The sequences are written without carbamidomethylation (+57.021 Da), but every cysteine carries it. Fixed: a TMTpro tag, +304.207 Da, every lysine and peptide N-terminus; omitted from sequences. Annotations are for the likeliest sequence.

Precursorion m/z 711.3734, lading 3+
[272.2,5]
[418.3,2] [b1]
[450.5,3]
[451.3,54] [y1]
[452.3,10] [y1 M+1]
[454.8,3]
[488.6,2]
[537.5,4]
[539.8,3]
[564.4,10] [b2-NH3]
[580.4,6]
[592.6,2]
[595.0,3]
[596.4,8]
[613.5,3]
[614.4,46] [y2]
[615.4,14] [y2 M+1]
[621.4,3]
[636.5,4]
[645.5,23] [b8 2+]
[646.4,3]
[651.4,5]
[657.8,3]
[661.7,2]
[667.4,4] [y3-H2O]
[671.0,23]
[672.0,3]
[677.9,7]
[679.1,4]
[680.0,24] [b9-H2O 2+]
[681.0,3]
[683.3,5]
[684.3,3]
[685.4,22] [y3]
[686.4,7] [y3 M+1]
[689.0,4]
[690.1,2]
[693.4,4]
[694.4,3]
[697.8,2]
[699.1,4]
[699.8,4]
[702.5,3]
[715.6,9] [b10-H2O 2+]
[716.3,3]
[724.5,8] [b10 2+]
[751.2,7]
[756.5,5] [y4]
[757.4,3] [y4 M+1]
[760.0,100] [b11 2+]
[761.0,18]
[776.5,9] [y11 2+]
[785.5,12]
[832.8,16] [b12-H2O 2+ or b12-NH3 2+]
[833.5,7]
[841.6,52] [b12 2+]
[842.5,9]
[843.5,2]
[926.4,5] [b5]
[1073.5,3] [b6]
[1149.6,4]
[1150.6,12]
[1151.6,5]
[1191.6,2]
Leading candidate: LYESEFDTSAAYK
Probability correct: 99%
PTMs: only the fixed ones
Error: +0.6 ppm
Intensity explained: 66%
From protein: DmX-like protein 1 (DMXL1, Q9Y485)
Residues: 1730-1742
Order taken from the database: E3-E5, D7-T8

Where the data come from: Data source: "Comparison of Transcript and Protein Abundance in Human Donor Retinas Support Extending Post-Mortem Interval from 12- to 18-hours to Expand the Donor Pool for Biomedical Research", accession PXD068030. Organism(s): Homo sapiens. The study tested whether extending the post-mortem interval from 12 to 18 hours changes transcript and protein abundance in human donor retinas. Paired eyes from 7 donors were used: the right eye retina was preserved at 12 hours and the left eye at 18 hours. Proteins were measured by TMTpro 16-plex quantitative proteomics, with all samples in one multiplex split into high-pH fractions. Recorded for this sample: material: retina (macular punch inferior to fovea); mixed in multiplex: post-mortem interval 12 h and 18 h, 7 donors; fraction: high pH fraction 26% acetonitrile. Peptides were produced with trypsin as the protease. Instrument and fragmentation method: Orbitrap Eclipse, CID. Low-resolution MS/MS; allow 0.5 m/z on fragment masses.